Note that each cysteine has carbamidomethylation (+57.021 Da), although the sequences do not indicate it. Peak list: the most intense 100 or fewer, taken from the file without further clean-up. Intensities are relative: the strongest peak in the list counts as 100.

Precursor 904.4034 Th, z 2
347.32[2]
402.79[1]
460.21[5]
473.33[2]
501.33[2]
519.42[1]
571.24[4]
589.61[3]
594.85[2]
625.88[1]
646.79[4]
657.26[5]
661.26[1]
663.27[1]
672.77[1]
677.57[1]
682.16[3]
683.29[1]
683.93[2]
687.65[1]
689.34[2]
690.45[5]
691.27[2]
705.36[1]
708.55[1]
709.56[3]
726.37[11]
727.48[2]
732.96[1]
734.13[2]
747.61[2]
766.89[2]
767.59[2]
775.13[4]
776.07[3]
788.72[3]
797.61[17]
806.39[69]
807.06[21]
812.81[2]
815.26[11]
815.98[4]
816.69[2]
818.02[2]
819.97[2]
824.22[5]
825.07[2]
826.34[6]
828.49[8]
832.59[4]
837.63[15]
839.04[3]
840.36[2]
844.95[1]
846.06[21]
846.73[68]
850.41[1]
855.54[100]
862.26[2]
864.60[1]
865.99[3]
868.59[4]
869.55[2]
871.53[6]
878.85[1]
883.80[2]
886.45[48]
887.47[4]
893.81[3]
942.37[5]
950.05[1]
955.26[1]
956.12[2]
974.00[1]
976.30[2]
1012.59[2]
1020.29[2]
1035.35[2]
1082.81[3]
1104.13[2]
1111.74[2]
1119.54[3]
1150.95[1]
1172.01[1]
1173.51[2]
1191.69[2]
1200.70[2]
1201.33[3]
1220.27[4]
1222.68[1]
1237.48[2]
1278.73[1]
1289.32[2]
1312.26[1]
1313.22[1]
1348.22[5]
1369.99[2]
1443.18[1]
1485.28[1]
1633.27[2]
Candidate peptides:
- GSLSRSS(+79.97)S(+79.97)PVTELTAR, moderate
- GSLSRS(+79.97)SS(+79.97)PVTELTAR, very weak
These differ only in where the modification sits.
Protein match: Serine/arginine repetitive matrix protein 2 (Srrm2, Q8BTI8)
Organism: Mus musculus
Observed mass: 1806.792 Da
Peak assignments (top candidate): 460.21 y4, 501.33 b5, 657.26 b7-H3PO4, 690.45 y6, 691.27 y6 isotope, 824.22 b8-H3PO4, 825.07 b8-H3PO4 isotope, 832.59 y14²⁺, 855.54 p-H3PO4²⁺, 886.45 y8, 887.47 y8 isotope, 1020.29 b10-H3PO4, 1035.35 y9-H2O, 1201.33 b11-H2O

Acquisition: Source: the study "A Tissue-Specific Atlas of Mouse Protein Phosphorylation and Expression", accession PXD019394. The specimen is from Mus musculus. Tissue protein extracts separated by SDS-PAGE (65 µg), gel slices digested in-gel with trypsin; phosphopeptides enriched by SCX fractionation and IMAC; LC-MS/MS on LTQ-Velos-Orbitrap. Recorded for this sample: run type: fraction series; material: testis; extract: phosphopeptides, SCX-IMAC enrichment; fraction: 5. For digestion, trypsin was used. Fragmentation = CID. The fragment scans are low resolution (about ±0.5 m/z).